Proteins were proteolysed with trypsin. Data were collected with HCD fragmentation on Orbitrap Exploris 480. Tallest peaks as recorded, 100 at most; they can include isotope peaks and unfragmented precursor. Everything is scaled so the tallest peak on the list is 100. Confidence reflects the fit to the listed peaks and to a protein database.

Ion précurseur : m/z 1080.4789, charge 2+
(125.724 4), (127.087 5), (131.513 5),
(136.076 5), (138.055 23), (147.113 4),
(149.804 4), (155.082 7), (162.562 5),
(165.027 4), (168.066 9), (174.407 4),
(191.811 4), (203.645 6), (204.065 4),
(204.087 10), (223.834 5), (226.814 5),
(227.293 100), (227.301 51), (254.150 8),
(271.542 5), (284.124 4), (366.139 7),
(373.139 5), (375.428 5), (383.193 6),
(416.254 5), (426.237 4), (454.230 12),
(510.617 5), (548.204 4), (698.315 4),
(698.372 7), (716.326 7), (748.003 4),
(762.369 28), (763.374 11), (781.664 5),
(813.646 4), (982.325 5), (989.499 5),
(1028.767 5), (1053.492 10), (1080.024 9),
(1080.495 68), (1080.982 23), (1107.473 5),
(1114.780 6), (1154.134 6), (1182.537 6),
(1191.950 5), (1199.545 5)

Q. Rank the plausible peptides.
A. GPVEAFDFDEYQPEM[Oxidation]LEK (fairly high, 90%) or GPVEAFDFDEYQP[Oxidation]EMLEK (very low, 10%)
These differ only in where the modification sits.

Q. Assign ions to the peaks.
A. 762.369 y6, 454.230 b5, 763.374 y6 M+1, 1053.492 y8, 254.150 b3, 698.372 y6-CH4SO, 716.326 b7, 155.082 b2, 1182.537 y9, 383.193 b4, 127.087 a2, 1107.473 b10, 136.076 immonium Y, 989.499 y8-CH4SO, 698.315 b7-H2O, 147.113 y1, 426.237 a5

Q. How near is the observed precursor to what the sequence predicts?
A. Theoretical m/z = 1080.4775, thus error = +1.3 ppm.

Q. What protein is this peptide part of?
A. Collagen alpha-3(VI) chain (COL6A3, P12111), residues 1896 to 1913.

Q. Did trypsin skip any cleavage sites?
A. No, none.